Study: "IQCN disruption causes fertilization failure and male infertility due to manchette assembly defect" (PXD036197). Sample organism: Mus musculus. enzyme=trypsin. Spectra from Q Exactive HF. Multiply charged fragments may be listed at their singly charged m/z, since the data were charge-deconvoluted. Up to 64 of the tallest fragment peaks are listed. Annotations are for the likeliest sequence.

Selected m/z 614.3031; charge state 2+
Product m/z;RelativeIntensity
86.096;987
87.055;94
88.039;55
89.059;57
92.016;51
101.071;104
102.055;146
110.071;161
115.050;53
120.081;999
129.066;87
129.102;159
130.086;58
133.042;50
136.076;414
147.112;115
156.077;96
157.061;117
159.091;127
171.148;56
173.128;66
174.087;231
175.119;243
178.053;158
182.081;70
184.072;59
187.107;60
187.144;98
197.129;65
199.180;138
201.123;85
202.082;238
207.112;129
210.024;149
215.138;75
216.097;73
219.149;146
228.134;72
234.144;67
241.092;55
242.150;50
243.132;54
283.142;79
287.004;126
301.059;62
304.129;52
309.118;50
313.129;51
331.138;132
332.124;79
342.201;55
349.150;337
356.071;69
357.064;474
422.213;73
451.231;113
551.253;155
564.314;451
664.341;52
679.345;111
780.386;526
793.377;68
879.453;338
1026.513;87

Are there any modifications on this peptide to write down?
Modifications to report: none.

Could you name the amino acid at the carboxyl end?
Arginine, symbol R.

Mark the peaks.
175.119: y1 +R
451.231: y3 +FE
564.314: y4 +I
679.345: y5 +D
780.386: y6 +T
879.453: y7 +V
1026.513: y8 +F
202.082: b2 +NS
349.150: b3 +F
184.072: b2-H2O
331.138: b3-H2O
332.124: b3-NH3
87.055: a1
174.087: a2
173.128: int. VT-CO
201.123: int. VT
86.096: imm(L/I)
88.039: imm(D)
102.055: imm(E)
120.081: imm(F)

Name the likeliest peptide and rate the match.
  NSFVTDIFER (very high)

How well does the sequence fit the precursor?
Expected m/z 614.3039; deviation -1.2 ppm.

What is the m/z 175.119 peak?
Ion: y1. m/z: 175.119. Corresponds to the last residue (R), charge 1+.

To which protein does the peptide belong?
Histone H2B type 1-A (H2bc1, P70696), residues 65 to 74.